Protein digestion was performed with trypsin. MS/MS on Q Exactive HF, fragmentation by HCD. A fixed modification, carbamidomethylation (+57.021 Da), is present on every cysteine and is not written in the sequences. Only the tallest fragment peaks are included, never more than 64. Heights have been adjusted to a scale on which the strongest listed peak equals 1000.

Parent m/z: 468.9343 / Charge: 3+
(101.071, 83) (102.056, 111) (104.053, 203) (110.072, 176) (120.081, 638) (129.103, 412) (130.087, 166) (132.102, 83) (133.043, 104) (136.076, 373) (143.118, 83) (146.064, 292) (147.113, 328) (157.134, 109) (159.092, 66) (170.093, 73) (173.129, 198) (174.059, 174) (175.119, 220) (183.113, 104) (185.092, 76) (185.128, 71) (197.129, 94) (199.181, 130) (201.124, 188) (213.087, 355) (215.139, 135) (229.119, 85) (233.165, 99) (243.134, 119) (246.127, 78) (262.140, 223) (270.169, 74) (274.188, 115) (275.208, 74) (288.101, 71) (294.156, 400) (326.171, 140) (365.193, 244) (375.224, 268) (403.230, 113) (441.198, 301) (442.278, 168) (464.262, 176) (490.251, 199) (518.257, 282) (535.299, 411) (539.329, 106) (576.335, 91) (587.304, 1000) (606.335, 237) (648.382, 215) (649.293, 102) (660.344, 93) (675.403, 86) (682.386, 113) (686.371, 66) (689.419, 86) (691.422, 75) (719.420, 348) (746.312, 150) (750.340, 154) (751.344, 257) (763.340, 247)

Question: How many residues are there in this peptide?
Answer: Peptide length = 13 residues.

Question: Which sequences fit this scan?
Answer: LNHVAIAVPDLDK (99%)

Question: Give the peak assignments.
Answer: y1 147.113, y2 262.140, y3 375.224, y4 490.251, y5 587.304, y5++ 294.156, y6 686.371, b3 365.193, b4 464.262, b5 535.299, b6 648.382, b7 719.420, y1-H2O 129.103, y1-NH3 130.087, a7 691.422, internal PDL 326.171, internal PDLD 441.198, imm H 110.072

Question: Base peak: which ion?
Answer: You are looking at y5 at m/z 587.304, which corresponds to the last 5 residues (PDLDK), charge 1+.

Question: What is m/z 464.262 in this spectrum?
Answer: mz=464.262; ion=b4; description=the first 4 residues (LNHV), charge 1+